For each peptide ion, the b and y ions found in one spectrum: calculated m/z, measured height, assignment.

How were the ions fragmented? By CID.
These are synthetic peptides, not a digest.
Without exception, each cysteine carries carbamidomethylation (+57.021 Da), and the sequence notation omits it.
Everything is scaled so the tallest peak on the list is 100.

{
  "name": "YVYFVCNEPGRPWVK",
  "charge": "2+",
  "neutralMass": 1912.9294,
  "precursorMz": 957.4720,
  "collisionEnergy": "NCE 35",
  "mass": [426.2024, 529.3133, 573.2708, 621.8060, 671.3403, 672.3392, 685.4144, 693.3190, 741.8453, 742.4359, 744.8745, 826.4061, 832.3698, 834.8850, 839.4886, 875.9403, 884.4193, 946.4128, 968.5312, 1075.4553, 1082.5741, 1172.5081, 1229.5295, 1242.6049, 1341.6732, 1385.6307, 1482.6835, 1488.7416, 1651.8049, 1668.7628, 1767.8312],
  "rel": [8, 23, 9, 2, 7, 10, 5, 7, 2, 6, 25, 67, 5, 5, 100, 5, 9, 5, 10, 16, 17, 1, 1, 44, 15, 45, 1, 9, 4, 5, 7],
  "ann": ["b3", "y4", "b4", "y10++", "y11++", "b5", "y5", "b11++", "b12++", "y6", "y12++", "y13++", "b6", "b13++", "y7", "y14++", "b14++", "b7", "y8", "b8", "y9", "b9", "b10", "y10", "y11", "b11", "b12", "y12", "y13", "b13", "b14"]
}

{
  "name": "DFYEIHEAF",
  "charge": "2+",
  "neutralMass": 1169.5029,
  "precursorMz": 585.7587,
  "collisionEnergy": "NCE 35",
  "mass": [166.0863, 237.1234, 263.1026, 366.1660, 426.1660, 454.7111, 467.7007, 503.2249, 528.2453, 555.2086, 616.3090, 668.2926, 745.3515, 805.3515, 908.4149, 934.3941, 1005.4312],
  "rel": [4, 1, 24, 2, 13, 21, 7, 54, 12, 20, 21, 11, 38, 5, 76, 5, 100],
  "ann": ["y1", "y2", "b2", "y3", "b3", "y7++", "b7++", "y4", "y8++", "b4", "y5", "b5", "y6", "b6", "y7", "b7", "b8"]
}

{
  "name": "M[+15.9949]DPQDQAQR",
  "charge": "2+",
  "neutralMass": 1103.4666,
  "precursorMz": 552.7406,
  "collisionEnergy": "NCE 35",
  "mass": [175.1190, 263.0696, 303.1775, 360.1224, 374.2146, 421.7094, 479.2229, 488.1810, 502.2732, 603.2079, 617.3002, 731.2665, 745.3588, 802.3036, 842.4115, 930.3622, 957.4385],
  "rel": [11, 28, 10, 2, 17, 100, 2, 8, 36, 26, 18, 8, 4, 5, 82, 14, 3],
  "ann": ["y1", "b2", "y2", "b3", "y3", "y7++", "y8++", "b4", "y4", "b5", "y5", "b6", "y6", "b7", "y7", "b8", "y8"]
}

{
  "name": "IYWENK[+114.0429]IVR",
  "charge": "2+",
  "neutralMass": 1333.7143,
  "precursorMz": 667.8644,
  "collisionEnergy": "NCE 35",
  "mass": [274.1874, 277.1547, 315.2083, 372.2298, 387.2714, 436.7511, 463.2340, 474.7323, 529.7907, 531.2744, 580.8086, 592.2766, 611.3224, 629.4093, 706.3195, 743.4523, 872.4948, 948.4574, 1058.5741, 1061.5415, 1160.6099],
  "rel": [8, 9, 1, 3, 10, 1, 6, 2, 100, 5, 5, 10, 58, 17, 2, 23, 22, 5, 29, 6, 7],
  "ann": ["y2", "b2", "y4++", "y5++", "y3", "y6++", "b3", "b6++", "y7++", "b7++", "b8++", "b4", "y8++", "y4", "b5", "y5", "y6", "b6", "y7", "b7", "b8"]
}

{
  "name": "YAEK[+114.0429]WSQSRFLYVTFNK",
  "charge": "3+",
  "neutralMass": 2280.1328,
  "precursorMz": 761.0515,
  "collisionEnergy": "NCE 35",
  "mass": [235.1077, 261.1557, 303.6477, 304.6738, 364.1503, 386.2054, 396.6874, 408.2242, 440.2034, 442.7475, 504.2327, 509.2718, 516.2817, 547.7487, 594.3322, 606.2882, 608.3402, 625.7993, 637.8482, 699.3335, 701.8775, 745.3936, 771.4036, 792.3675, 837.4072, 838.4332, 879.3995, 884.4876, 886.9414, 937.4652, 959.5021, 1007.4581, 1010.9995, 1024.0234, 1031.5560, 1059.5420, 1068.0209, 1094.4901, 1187.6571, 1510.7438],
  "rel": [5, 8, 2, 1, 4, 1, 2, 6, 2, 3, 4, 9, 4, 5, 9, 13, 13, 6, 20, 15, 21, 45, 16, 13, 9, 100, 12, 11, 9, 7, 30, 6, 7, 37, 9, 20, 3, 4, 2, 1],
  "ann": ["b2", "y2", "b4++", "y5++", "b3", "y6++", "b5++", "y3", "b6++", "y7++", "b7++", "y4", "y8++", "b8++", "y9++", "b4", "y5", "b9++", "y10++", "b10++", "y11++", "y12++", "y6", "b5", "b12++", "y13++", "b6", "y7", "b13++", "b14++", "y14++", "b7", "b15++", "y15++", "y8", "y16++", "b16++", "b8", "y9", "b11"]
}

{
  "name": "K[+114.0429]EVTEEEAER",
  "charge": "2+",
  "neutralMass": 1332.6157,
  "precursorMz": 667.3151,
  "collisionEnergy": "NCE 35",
  "mass": [304.1616, 372.1878, 375.1987, 471.2562, 504.2412, 572.3038, 633.2839, 701.3464, 762.3264, 830.3890, 863.3741, 959.4316, 962.4425, 1030.4688, 1091.4851, 1159.5114],
  "rel": [5, 25, 14, 50, 17, 10, 28, 11, 28, 8, 99, 10, 100, 4, 9, 6],
  "ann": ["y2", "b2", "y3", "b3", "y4", "b4", "y5", "b5", "y6", "b6", "y7", "b7", "y8", "b8", "y9", "b9"]
}

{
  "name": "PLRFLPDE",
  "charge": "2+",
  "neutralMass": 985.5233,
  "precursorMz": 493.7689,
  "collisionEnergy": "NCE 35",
  "mass": [148.0604, 263.0874, 314.2025, 360.1401, 362.7289, 367.2452, 420.2423, 445.2425, 473.2242, 514.3137, 627.3977, 724.4504, 776.3937, 839.4774, 889.4778],
  "rel": [2, 5, 3, 67, 15, 5, 60, 13, 3, 3, 100, 2, 6, 16, 10],
  "ann": ["y1", "y2", "b5++", "y3", "b6++", "b3", "b7++", "y7++", "y4", "b4", "b5", "b6", "y6", "b7", "y7"]
}